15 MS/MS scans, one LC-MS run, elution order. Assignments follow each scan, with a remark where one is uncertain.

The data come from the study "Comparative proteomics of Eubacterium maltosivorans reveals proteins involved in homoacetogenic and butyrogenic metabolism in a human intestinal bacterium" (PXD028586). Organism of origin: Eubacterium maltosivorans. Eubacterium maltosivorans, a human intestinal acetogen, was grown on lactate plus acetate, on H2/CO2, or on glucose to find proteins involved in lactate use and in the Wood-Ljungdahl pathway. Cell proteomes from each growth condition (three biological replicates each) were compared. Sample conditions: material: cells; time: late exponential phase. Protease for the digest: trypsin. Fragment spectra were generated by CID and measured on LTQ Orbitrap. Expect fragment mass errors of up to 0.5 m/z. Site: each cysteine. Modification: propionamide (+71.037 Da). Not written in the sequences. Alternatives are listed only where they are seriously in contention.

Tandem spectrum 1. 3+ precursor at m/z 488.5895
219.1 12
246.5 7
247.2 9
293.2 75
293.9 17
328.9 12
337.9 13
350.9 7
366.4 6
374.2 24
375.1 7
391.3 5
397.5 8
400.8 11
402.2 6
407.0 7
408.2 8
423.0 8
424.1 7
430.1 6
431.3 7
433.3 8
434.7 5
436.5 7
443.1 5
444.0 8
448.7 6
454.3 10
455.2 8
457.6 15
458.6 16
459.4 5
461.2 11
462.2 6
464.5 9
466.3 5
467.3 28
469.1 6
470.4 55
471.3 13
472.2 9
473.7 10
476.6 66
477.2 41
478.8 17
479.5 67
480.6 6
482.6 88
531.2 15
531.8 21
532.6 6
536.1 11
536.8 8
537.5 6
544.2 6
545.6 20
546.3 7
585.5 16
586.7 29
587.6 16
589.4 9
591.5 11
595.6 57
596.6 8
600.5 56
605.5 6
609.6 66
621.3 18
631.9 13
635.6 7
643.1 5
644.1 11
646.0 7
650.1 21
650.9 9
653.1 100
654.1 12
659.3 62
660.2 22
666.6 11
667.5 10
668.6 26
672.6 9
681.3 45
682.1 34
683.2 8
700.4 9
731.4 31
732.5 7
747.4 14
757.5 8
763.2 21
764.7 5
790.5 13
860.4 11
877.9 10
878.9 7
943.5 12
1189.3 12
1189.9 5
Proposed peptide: FVKDNADHYVKK
Reliability: 95%
Formula: C67H102N18O19 | Calculated monoisotopic mass: 1462.7569 Da | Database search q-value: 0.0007 | Measured neutral mass: 1462.747 Da
Annotation:
219.1 a2
247.2 b2
374.2 y3
464.5 b8^2
482.6 precursor-H2O^3
545.6 y9^2 or b9^2
595.6 b10^2
609.6 y10^2
659.3 b11^2 or y11^2
790.5 b7
860.4 y7

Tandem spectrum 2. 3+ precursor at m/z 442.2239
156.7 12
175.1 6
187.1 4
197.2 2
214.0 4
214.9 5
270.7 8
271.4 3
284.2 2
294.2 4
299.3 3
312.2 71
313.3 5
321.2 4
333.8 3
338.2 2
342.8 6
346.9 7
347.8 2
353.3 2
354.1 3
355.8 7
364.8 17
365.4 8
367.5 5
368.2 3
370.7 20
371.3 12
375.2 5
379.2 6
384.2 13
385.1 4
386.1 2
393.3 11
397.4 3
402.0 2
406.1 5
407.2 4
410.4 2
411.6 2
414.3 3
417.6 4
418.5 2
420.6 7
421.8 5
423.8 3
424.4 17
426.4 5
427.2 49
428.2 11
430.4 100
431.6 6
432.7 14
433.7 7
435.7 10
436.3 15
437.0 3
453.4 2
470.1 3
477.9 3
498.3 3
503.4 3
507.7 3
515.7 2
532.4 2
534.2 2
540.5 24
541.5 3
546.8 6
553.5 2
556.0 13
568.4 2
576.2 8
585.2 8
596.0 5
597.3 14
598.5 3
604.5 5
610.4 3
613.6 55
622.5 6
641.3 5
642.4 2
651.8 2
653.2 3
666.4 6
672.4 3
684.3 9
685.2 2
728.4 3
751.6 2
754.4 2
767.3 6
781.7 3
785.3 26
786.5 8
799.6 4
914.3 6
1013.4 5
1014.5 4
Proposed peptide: VDRPESTLDHR
Reliability: 99%
Formula: C54H89N19O20 | Calculated monoisotopic mass: 1323.6531 Da | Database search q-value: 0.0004 | Measured neutral mass: 1323.650 Da
Annotation:
156.7 y2^2
175.1 y1
187.1 a2
270.7 y4^2
312.2 y2
364.8 y6^2
371.3 b3
384.2 b7-H2O^2 or b10^3
393.3 b7^2
427.2 y3
428.2 y3 iso1
436.3 precursor-H2O^3
540.5 y4
541.5 y4 iso1
556.0 y9^2
597.3 b5
613.6 y10^2
641.3 y5
642.4 y5 iso1
684.3 b6
685.2 b6 iso1
728.4 y6
785.3 b7
786.5 b7 iso1

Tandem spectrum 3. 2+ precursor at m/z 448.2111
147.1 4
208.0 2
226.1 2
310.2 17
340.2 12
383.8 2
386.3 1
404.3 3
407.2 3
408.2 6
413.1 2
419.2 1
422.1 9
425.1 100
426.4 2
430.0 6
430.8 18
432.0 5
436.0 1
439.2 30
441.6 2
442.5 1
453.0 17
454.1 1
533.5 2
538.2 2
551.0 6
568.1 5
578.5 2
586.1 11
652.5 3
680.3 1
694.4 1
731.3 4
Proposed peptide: ENNIDYK
Reliability: 99%
Formula: C38H58N10O15 | Calculated monoisotopic mass: 894.4083 Da | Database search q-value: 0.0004 | Measured neutral mass: 894.408 Da
Annotation:
147.1 y1
226.1 b2-H2O
310.2 y2
340.2 b3-H2O
383.8 y6^2
407.2 y3-H2O
408.2 y3-NH3
425.1 y3
439.2 precursor-H2O^2
453.0 b4-H2O
538.2 y4
586.1 b5
731.3 b6-H2O

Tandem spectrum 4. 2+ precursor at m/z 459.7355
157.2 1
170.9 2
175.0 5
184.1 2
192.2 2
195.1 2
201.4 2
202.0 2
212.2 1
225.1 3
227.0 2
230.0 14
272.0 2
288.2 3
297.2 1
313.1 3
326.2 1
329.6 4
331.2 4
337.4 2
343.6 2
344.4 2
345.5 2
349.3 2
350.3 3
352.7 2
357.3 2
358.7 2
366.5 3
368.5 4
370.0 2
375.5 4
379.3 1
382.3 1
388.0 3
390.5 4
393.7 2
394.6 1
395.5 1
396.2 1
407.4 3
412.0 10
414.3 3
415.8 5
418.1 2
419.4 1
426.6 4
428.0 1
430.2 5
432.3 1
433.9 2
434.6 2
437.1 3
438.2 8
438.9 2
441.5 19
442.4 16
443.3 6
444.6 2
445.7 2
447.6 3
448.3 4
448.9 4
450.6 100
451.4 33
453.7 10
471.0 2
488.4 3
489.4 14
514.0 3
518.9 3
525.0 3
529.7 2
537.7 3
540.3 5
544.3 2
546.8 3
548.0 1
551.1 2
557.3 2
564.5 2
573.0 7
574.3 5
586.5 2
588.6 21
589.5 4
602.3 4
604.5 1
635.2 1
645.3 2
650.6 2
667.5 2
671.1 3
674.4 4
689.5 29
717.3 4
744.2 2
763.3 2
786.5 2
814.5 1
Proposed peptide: NDTVNSLR
Reliability: 99%
Formula: C36H63N13O15 | Calculated monoisotopic mass: 917.4567 Da | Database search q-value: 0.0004 | Measured neutral mass: 917.456 Da
Annotation:
230.0 b2
288.2 y2
331.2 b3
430.2 b4
450.6 precursor-H2O^2
489.4 y4
544.3 b5
588.6 y5
589.5 y5 iso1
689.5 y6

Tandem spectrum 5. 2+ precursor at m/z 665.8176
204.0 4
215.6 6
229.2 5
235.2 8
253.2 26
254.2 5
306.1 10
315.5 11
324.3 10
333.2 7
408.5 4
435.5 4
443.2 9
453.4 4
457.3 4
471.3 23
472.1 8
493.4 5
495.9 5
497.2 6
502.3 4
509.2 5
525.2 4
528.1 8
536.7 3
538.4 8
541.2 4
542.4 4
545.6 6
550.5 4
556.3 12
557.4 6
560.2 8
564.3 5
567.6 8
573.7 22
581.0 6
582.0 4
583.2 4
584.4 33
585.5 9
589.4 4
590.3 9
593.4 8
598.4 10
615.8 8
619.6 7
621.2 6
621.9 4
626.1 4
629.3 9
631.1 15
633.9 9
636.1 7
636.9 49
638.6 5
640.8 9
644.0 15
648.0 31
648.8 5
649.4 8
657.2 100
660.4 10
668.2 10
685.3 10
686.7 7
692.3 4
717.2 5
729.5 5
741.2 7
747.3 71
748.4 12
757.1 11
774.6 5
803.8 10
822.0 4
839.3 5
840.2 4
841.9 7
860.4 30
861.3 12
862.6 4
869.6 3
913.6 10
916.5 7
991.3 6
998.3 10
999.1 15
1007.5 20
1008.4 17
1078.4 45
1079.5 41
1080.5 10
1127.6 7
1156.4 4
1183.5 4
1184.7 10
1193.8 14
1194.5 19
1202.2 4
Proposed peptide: HDAFISPTEEGK
Reliability: 99%
Formula: C58H87N15O21 | Calculated monoisotopic mass: 1329.6201 Da | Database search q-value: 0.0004 | Measured neutral mass: 1329.621 Da
Annotation:
235.2 b2-H2O
253.2 b2
306.1 b3-H2O
324.3 b3
333.2 y3
443.2 a4
471.3 b4
472.1 b4 iso1
556.3 a5
584.4 b5
585.5 b5 iso1
657.2 precursor-H2O^2
660.4 y6
747.3 y7
748.4 y7 iso1
860.4 y8
861.3 y8 iso1
869.6 b8
998.3 b9
1007.5 y9
1078.4 y10
1127.6 b10
1184.7 b11
1193.8 y11

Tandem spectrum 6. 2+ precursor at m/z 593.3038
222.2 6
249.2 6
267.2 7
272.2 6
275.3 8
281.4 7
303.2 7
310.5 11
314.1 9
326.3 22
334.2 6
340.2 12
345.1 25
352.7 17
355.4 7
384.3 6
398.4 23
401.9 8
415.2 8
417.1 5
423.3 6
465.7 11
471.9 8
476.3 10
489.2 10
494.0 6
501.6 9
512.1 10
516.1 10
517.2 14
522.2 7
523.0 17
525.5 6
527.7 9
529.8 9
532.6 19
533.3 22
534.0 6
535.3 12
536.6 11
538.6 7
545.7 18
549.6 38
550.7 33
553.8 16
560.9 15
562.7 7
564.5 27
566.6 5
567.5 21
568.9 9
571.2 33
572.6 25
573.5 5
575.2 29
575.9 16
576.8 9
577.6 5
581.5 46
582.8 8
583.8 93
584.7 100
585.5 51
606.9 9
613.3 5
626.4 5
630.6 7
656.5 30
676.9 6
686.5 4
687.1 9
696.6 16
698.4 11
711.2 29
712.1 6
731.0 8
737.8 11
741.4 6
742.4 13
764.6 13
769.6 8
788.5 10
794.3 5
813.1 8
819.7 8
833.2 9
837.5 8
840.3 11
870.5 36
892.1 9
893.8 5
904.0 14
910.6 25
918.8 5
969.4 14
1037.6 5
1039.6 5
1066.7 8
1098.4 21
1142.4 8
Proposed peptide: SEVTLAPDPEK
Reliability: 99%
Formula: C51H84N12O20 | Calculated monoisotopic mass: 1184.5925 Da | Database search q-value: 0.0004 | Measured neutral mass: 1184.593 Da
Annotation:
355.4 y3-H2O
584.7 precursor-H2O^2
656.5 y6
698.4 b7
769.6 y7
870.5 y8
910.6 b9
969.4 y9
1039.6 b10

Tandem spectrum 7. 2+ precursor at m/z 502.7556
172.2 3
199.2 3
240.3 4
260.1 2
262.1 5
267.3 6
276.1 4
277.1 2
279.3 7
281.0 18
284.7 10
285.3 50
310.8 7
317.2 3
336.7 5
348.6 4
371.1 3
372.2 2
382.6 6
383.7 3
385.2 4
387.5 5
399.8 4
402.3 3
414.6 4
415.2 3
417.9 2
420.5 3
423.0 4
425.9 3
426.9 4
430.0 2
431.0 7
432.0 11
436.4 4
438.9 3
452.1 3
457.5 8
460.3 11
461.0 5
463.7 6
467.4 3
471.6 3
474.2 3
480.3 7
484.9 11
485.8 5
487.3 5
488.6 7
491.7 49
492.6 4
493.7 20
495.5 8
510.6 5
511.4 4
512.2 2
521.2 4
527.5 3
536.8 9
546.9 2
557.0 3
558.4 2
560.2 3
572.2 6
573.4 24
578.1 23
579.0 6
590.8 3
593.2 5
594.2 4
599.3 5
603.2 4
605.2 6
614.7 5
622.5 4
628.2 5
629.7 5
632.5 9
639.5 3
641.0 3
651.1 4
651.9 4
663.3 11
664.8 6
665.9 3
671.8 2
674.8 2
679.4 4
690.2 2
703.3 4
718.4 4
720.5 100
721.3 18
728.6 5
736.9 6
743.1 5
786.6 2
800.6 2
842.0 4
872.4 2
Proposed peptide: NGIFPVDDK
Reliability: 95%
Formula: C45H69N11O15 | Calculated monoisotopic mass: 1003.4975 Da | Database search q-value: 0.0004 | Measured neutral mass: 1003.497 Da
Annotation:
172.2 b2
267.3 b3-H2O
285.3 b3
415.2 b4-NH3
493.7 precursor-H2O^2
511.4 b5-H2O
573.4 y5
720.5 y6
721.3 y6 iso1

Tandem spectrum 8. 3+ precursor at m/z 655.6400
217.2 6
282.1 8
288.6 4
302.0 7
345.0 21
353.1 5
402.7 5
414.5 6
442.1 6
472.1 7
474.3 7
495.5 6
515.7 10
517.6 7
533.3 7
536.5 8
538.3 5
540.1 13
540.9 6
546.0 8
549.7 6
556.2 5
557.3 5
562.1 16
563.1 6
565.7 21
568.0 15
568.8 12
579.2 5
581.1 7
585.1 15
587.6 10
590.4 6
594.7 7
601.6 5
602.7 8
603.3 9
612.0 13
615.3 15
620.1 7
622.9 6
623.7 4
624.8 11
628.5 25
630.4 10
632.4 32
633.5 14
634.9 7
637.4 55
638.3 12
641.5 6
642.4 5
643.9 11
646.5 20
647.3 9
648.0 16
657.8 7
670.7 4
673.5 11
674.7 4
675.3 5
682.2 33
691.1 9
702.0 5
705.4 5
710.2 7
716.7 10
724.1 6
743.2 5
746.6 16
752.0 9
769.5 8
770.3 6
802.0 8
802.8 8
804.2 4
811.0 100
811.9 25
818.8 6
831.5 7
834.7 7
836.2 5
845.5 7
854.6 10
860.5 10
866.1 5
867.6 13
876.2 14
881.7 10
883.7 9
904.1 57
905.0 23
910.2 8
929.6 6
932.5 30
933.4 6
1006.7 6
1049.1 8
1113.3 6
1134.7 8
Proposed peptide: TGGEEEVEAM[Oxidation]KAALEAEGK
Reliability: 99%
Formula: C80H133N21O34S | Calculated monoisotopic mass: 1963.9045 Da | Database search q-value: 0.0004 | Measured neutral mass: 1963.898 Da
Annotation:
345.0 b4
474.3 b5
533.3 y5
568.0 y11^2
603.3 b6
624.8 b12^2
632.4 y12^2
646.5 y6
647.3 y6 iso1
682.2 y13^2
716.7 b14^2
746.6 y14^2
811.0 y15^2
831.5 b8
881.7 b17^2
904.1 y17^2
910.2 b18^2
932.5 y18^2
1134.7 y11

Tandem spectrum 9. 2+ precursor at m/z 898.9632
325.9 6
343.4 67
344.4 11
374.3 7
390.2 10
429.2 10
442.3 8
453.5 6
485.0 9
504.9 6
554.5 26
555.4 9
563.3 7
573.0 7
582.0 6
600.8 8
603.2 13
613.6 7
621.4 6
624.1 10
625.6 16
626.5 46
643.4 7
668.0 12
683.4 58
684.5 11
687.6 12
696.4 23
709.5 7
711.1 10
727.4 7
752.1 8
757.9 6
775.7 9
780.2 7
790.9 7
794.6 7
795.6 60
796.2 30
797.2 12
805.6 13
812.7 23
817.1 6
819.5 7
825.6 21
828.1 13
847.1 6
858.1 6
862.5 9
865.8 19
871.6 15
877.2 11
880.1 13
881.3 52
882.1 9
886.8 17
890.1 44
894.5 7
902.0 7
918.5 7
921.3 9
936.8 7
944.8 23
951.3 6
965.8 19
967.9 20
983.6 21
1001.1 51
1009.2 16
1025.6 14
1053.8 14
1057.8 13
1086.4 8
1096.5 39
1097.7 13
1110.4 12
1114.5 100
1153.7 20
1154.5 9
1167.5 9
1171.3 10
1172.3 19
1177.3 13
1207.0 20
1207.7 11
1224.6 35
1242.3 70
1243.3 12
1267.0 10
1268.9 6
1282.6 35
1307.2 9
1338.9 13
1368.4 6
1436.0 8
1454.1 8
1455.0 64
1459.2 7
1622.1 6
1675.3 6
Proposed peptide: LGADGTGATSGIIGAPDPAR
Reliability: 90%
Formula: C75H125N23O28 | Calculated monoisotopic mass: 1795.9064 Da | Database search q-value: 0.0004 | Measured neutral mass: 1795.912 Da
Annotation:
343.4 y3
626.5 y6
643.4 b8
683.4 y7
684.5 y7 iso1
796.2 y8
797.2 y8 iso1
890.1 precursor-H2O^2
1096.5 b13-H2O
1114.5 b13
1207.7 y13-H2O
1224.6 b15-H2O
1242.3 b15
1243.3 b15 iso1
1282.6 y14

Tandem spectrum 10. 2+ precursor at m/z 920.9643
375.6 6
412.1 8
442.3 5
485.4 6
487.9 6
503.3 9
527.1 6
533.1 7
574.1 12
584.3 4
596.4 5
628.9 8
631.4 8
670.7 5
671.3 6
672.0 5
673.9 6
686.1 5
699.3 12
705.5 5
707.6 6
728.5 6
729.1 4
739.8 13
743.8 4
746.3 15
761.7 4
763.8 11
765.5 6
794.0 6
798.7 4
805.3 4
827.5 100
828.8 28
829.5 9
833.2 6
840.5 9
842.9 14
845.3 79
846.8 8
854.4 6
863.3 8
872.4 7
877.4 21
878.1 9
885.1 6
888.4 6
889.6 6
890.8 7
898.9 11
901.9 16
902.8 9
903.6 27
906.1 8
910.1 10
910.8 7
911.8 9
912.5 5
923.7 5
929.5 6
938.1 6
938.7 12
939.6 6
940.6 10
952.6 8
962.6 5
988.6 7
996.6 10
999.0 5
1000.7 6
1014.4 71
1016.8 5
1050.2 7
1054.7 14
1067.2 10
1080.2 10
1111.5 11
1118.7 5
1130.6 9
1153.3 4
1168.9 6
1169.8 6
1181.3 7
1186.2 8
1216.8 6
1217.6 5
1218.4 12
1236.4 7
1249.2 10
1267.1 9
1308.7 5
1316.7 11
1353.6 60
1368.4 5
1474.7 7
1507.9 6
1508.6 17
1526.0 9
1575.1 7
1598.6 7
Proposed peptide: ALMGDPSDNIPGVAGIGEK
Reliability: 99%
Formula: C78H129N21O28S | Calculated monoisotopic mass: 1839.9037 Da | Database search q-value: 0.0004 | Measured neutral mass: 1839.914 Da
Annotation:
503.3 y5
574.1 y6
827.5 y9
911.8 precursor-H2O^2
940.6 y10
1014.4 b10
1054.7 y11
1111.5 b11
1353.6 y14
1508.6 b16
1526.0 y16

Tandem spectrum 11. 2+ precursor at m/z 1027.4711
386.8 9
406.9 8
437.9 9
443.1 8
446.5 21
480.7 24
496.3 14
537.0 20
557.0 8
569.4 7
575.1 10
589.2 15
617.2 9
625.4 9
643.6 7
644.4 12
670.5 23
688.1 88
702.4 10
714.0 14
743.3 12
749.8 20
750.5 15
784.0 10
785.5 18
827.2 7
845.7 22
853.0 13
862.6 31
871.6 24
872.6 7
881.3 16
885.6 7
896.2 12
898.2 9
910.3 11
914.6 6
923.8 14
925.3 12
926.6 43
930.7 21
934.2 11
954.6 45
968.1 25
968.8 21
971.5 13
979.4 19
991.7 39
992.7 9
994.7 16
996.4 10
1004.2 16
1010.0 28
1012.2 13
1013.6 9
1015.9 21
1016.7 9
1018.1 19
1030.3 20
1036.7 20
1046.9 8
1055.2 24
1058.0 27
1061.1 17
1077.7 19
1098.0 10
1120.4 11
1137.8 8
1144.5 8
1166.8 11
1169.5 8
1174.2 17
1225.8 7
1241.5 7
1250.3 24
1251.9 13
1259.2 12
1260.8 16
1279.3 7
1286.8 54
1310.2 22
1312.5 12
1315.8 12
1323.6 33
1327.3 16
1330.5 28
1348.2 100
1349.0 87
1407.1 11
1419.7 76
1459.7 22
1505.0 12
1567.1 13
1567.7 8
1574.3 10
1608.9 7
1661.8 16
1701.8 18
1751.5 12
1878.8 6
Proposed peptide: LTDGTFAPLNNDAEDSFAR
Reliability: 99%
Formula: C88H132N24O33 | Calculated monoisotopic mass: 2052.9389 Da | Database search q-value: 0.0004 | Measured neutral mass: 2052.928 Da
Annotation:
617.2 b6-H2O
784.0 y14^2
785.5 b8-H2O
910.3 y8
1013.6 b10-NH3
1144.5 b11
1241.5 b12-H2O
1312.5 b13-H2O
1349.0 y12
1419.7 y13
1459.7 b14
1661.8 b16

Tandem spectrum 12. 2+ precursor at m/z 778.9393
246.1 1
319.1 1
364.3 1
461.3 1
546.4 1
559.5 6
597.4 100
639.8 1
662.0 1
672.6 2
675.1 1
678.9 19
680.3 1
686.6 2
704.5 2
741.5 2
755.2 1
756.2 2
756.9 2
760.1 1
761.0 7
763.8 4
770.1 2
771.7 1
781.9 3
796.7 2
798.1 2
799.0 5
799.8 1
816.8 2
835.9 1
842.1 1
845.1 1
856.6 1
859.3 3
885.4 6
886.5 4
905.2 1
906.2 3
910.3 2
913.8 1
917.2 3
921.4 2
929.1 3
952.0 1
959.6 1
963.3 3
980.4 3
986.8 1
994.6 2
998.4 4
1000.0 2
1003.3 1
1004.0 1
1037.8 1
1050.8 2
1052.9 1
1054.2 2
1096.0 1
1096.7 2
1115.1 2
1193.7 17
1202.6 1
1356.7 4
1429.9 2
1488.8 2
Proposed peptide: SIYPPIDVLPSLSR
Reliability: 99%
Formula: C72H117N17O21 | Calculated monoisotopic mass: 1555.8610 Da | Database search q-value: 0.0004 | Measured neutral mass: 1555.864 Da
Annotation:
559.5 y5
597.4 y11^2
672.6 y6
678.9 y12^2
885.4 b8
980.4 b9-H2O
998.4 b9
1096.7 y10
1193.7 y11
1356.7 y12

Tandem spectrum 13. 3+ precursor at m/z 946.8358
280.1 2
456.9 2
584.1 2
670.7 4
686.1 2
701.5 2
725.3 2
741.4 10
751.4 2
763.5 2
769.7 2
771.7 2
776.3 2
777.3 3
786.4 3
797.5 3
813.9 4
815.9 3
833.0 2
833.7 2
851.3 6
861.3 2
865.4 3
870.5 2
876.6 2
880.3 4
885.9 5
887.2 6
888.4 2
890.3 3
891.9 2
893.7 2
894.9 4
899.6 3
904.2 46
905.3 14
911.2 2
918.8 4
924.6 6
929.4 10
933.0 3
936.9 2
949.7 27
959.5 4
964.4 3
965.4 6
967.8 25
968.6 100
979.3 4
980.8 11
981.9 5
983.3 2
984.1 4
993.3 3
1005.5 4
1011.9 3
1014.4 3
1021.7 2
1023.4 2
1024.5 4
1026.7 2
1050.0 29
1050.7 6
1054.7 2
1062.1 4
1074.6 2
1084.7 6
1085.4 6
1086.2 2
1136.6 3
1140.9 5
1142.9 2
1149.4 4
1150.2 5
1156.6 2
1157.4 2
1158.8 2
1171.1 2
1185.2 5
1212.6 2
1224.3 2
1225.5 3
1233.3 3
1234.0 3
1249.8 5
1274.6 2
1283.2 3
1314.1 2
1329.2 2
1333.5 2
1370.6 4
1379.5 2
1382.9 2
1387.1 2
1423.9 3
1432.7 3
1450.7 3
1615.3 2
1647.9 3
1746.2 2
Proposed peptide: VLQEAEAYPGPSLIIAYAPCINHGIK
Reliability: 90%
Formula: C130H204N32O37S | Calculated monoisotopic mass: 2837.4786 Da | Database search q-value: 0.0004 | Measured neutral mass: 2837.486 Da
Annotation:
741.4 b7
904.2 b8
905.3 b8 iso1
967.8 y18^2
1005.5 y9-H2O
1050.0 y19^2
1185.2 y22^2
1225.5 b12-NH3
1249.8 y23^2
1370.6 y12
1450.7 b14-H2O

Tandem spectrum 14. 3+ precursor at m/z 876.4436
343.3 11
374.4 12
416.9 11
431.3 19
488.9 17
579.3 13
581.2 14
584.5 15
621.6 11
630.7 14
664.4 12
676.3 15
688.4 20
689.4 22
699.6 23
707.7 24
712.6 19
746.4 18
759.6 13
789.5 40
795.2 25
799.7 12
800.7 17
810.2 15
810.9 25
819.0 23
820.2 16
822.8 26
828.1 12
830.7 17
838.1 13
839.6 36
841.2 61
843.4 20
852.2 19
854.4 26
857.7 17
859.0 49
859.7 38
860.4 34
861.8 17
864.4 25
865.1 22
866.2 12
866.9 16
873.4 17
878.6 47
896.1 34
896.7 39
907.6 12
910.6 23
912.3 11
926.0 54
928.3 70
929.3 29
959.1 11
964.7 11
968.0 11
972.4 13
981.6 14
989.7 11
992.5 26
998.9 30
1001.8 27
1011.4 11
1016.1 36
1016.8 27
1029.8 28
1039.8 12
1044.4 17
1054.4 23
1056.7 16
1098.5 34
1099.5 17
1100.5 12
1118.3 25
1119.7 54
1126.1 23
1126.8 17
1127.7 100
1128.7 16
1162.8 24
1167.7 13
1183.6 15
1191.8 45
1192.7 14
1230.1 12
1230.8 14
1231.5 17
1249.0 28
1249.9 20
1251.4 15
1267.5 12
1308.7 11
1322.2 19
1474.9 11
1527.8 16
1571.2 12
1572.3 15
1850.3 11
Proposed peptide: MIEFEKPIIEIVEKSEDETYGK
Reliability: 99%
Formula: C118H187N25O40S | Calculated monoisotopic mass: 2626.3088 Da | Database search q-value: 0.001 | Measured neutral mass: 2626.309 Da
Annotation:
374.4 b3
579.3 y5-H2O or y15-H2O^3
699.6 y12^2
841.2 y7
928.3 y8
929.3 y8 iso1
989.7 y17^2
1016.1 b17^2
1054.4 y18^2
1056.7 y9
1127.7 y19^2
1191.8 y20^2
1230.8 b10
1249.0 y21^2

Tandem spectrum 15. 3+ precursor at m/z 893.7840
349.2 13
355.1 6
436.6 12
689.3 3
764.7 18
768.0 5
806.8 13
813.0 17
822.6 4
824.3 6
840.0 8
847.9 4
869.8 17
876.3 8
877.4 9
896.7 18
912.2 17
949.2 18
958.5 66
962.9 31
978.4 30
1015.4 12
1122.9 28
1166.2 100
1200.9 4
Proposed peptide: GMASPENFKLLEDLADALGGTISSSR
Reliability: 60%
Measured neutral mass: 2678.330 Da
Annotation:
349.2 y3
436.6 y4
689.3 y7-H2O
764.7 y8 or b14-H2O^2
877.4 y9
958.5 b18^2
978.4 b19-H2O^2
1015.4 b20^2
1122.9 b22^2
1166.2 b23^2
1200.9 b24-H2O^2